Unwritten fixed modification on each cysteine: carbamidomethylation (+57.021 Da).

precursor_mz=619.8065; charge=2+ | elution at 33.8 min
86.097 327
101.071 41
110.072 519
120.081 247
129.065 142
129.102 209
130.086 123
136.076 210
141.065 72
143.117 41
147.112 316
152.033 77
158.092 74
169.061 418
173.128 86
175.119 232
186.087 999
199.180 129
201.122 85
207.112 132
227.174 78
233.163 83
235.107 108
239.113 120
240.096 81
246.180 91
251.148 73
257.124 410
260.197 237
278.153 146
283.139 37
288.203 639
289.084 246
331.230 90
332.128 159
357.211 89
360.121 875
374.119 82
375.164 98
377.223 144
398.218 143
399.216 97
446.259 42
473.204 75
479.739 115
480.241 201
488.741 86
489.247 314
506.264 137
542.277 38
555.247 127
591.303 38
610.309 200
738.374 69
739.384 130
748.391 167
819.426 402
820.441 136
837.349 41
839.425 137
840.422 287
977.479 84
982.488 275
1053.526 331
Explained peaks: y(1)+ 147.112, y(2)+ 278.153, y(3)+ 377.223, y(4)+ 506.264, y(6)+ 748.391, y(7)+ 819.426, y(8)+ 982.488, y(9)+ 1053.526, b(2)+ 186.087, b(3)+ 257.124, y(1)-H2O+ 129.102, y(1)-NH3+ 130.086, b(2)-NH3+ 169.061, b(3)-H2O+ 239.113, b(3)-NH3+ 240.096, a(2)+ 158.092, int AY-CO 207.112, int AY 235.107, imm. L/I 86.097, imm. Q 101.071, imm. Y 136.076
Best candidate: GQAYAEIEVMK (confident, 99%)
Modified residues: none
Theoretical neutral mass: 1237.6013 Da
Error: -2.3 ppm
Explained intensity: 43%
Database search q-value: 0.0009
Protein: Acetyl-CoA carboxylase (PSYICH_LOCUS350, A0A9P0CJ11)
Protein positions: 848-858
Neutral mass: 1237.598 Da
Residues the ladder does not order: G1-Q2, E6-I7

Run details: Species sampled: Psylliodes chrysocephalus. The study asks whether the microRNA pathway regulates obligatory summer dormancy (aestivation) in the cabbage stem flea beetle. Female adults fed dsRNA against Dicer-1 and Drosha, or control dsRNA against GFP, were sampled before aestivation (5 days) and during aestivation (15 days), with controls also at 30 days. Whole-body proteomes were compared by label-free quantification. Sample details: material: whole body, adult females (pool of 4). Peptides were generated by digestion with trypsin. For these measurements the instrument was Q Exactive and fragmentation was done by HCD.